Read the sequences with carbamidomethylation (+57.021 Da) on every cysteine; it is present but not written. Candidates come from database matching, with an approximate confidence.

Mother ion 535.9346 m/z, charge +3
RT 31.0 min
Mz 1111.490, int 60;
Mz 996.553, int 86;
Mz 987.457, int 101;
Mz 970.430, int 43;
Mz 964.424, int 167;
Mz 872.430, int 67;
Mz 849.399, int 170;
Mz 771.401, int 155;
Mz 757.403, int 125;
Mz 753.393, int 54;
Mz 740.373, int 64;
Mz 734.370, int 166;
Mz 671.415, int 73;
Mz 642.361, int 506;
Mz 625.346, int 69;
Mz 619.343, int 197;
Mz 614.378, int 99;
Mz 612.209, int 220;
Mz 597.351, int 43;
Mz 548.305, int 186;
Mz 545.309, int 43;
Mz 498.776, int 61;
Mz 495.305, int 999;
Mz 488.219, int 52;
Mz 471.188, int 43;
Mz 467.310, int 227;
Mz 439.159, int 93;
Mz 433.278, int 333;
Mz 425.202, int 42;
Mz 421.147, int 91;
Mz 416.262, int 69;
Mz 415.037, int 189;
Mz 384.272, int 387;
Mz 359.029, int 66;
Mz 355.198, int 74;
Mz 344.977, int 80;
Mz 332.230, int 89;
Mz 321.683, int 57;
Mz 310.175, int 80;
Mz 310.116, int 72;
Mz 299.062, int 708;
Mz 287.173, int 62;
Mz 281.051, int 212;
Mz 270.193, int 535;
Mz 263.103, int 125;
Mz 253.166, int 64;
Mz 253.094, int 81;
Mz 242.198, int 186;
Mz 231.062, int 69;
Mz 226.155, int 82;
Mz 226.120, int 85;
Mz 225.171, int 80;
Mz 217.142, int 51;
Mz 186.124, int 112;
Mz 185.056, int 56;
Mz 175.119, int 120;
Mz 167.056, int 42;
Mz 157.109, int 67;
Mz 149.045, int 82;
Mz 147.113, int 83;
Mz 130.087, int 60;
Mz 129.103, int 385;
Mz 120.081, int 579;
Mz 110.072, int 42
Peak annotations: [(120.081, "Imm-F"), (129.103, "y1-H2O"), (130.087, "y1-NH3"), (147.113, "y1"), (175.119, "b3-H2O++"), (186.124, "int(GK)"), (217.142, "y4++"), (226.120, "int(PQ)"), (231.062, "int(DD)"), (242.198, "a2"), (253.166, "b2-NH3"), (263.103, "int(FD)"), (270.193, "b2"), (287.173, "int(TGK)"), (310.175, "y6++"), (332.230, "y3"), (425.202, "y8++"), (433.278, "y4"), (467.310, "a4"), (488.219, "int(PQFD)"), (495.305, "b4"), (548.305, "y5"), (619.343, "y6"), (625.346, "b5-NH3"), (734.370, "y7"), (740.373, "b6-NH3"), (757.403, "b6"), (849.399, "y8"), (872.430, "b7"), (964.424, "y9"), (970.430, "b8-NH3"), (987.457, "b8"), (1111.490, "y10")]
Peptide matches:
1) RLPQFDDDADTGKK (prob. 99%)
Formula: C68H108N20O25
Calculated monoisotopic mass: 1604.7794 Da
Error: +1.6 ppm
Matched intensity: 59%
Backbone bonds with an ion: 10 of 13
Protein: Zinc finger HIT domain-containing protein 1 (ZNHIT1, O43257)
Protein positions: 54-67
Taxon: Homo sapiens
Precursor neutral mass: 1604.782 Da
Order not fixed by the main ion series: R1-L2, P3-Q4, G12-K13

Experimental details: The origin of the sample is Homo sapiens. The protease used was trypsin. The fragments were produced by HCD.